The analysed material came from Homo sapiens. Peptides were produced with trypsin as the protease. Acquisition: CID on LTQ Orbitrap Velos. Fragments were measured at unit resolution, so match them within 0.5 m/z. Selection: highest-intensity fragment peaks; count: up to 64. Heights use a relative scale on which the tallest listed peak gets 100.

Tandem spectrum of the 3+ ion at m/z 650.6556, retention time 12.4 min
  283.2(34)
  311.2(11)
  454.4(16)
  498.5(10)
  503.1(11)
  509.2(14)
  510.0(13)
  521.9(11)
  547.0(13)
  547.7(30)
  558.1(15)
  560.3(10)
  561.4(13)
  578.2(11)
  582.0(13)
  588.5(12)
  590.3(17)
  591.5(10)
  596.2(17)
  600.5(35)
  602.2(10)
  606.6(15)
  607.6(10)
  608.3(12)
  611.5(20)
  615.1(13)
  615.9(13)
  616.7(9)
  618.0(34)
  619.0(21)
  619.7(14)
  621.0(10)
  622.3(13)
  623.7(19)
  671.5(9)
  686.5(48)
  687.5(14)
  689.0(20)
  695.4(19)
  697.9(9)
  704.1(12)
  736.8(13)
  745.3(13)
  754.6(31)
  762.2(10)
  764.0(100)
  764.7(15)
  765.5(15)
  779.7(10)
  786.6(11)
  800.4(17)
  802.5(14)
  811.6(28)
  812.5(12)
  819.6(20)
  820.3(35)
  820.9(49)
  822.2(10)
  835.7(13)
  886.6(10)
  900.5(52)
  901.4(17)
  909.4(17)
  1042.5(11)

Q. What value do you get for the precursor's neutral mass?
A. Neutral mass: 1948.945 Da; formula: (m/z − 1.00728) × 3.

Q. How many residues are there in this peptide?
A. 15 residues.

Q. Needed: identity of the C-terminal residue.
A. That is lysine (K).

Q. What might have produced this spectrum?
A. YFLHQSHEER[+6.0201]EHAEK[+4.0251], probability 99%

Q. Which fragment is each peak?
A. 283.2 (a2), 311.2 (b2), 521.9 (b8²⁺), 561.4 (b4), 686.5 (y11-H2O²⁺), 695.4 (y11²⁺), 764.0 (y12²⁺), 800.4 (b12²⁺), 820.3 (y13²⁺), 900.5 (b14²⁺), 1042.5 (b8)